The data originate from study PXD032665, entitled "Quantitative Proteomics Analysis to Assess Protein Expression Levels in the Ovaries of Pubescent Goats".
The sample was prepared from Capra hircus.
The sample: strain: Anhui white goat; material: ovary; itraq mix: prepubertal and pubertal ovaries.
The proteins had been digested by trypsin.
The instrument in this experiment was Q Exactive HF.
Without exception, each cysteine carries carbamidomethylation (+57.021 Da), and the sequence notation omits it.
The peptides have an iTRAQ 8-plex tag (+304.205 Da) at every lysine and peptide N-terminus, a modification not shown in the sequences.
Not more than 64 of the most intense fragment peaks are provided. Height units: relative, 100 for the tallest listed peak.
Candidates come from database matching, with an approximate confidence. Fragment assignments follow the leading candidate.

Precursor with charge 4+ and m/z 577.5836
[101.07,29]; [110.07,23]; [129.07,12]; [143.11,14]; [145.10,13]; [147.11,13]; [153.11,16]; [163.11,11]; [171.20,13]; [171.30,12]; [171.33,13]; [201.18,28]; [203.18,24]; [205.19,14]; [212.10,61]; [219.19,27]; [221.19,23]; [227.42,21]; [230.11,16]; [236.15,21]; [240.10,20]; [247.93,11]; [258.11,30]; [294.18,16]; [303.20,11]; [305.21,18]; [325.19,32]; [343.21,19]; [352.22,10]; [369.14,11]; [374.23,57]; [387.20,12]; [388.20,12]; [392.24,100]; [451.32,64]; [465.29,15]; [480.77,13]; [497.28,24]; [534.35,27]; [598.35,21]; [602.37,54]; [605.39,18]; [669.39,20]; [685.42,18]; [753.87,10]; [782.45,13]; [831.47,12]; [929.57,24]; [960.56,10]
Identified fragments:
  392.24 b1+
  451.32 y1+
  602.37 b3+
  101.07 imm. Q
  534.35 y2-CH4SO+
  497.28 y6++
  929.57 y6-CH4SO+
  598.35 y2+
  669.39 y3+
  305.21 cleaved tag
  605.39 y3-CH4SO+
  685.42 b4-H2O+
  831.47 b5+
Proposed sequence: SPLTQEQLIPNLAM(ox)K (prob. 99%)
Modified residues: oxidation on M14; Calculated mass: 2306.3129 Da; Precursor mass error: -3.3 ppm; Intensity explained: 39%; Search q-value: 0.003; Source protein: E3 ubiquitin-protein ligase CHIP (STUB1, A0A452E6Z8); Residues: 273-287; Order not fixed by the main ion series: P2-L3, T4-Q5, E6-I9, P10-L12